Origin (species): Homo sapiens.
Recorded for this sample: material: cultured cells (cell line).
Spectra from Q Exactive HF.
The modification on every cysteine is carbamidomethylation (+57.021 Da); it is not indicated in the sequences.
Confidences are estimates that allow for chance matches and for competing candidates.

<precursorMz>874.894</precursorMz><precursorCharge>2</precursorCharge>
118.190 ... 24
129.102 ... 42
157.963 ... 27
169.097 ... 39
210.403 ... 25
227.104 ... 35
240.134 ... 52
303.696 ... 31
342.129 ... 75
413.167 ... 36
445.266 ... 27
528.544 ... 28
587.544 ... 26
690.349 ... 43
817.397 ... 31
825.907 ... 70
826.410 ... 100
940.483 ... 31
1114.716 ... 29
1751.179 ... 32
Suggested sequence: no reliable match
Measured neutral mass: 1747.773 Da